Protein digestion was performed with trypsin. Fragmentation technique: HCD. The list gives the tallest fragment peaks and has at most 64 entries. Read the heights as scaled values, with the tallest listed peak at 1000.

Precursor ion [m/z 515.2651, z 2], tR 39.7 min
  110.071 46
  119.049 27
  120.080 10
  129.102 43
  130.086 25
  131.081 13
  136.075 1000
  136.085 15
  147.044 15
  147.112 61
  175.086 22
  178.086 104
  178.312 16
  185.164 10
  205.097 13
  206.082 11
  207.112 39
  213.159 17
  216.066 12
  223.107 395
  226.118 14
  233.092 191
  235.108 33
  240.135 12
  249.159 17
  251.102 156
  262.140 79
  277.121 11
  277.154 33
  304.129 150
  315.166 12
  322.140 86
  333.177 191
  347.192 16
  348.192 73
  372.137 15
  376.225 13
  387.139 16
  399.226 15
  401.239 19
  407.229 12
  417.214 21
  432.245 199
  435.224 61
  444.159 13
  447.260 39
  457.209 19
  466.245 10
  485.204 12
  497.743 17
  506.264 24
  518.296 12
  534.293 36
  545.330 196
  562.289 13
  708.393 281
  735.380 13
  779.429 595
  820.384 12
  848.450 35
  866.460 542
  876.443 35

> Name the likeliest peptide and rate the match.
YSAYLVADK
Certainty: secure, 99%

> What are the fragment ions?
129.102: y1-H2O
130.086: y1-NH3
136.075: imm. Y
147.112: y1
185.164: internal LV-CO
207.112: internal AY-CO
213.159: internal LV
223.107: a2
233.092: b2-H2O
235.108: internal AY
249.159: internal YL-CO
251.102: b2
262.140: y2
277.154: internal YL
304.129: b3-H2O
315.166: y3-H2O
322.140: b3
333.177: y3
348.192: internal AYL
376.225: internal YLV
399.226: internal LVAD
432.245: y4
435.224: internal SAYL
447.260: internal AYLV
457.209: a4
485.204: b4
506.264: prec-H2O 2+
545.330: y5
708.393: y6
779.429: y7
848.450: y8-H2O
866.460: y8

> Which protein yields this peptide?
Hsp90 protein-domain containing protein (AAT19DRAFT_11492, A0A2S9ZWY4, Rhodotorula toruloides), residues 224 to 232; number of other genes with the same peptide: 3.

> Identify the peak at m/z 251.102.
m/z 251.102 is identified as b2, representing the first 2 residues (YS), charge 1+.

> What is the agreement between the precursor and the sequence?
-2.1 ppm, based on a calculated m/z of 515.2662.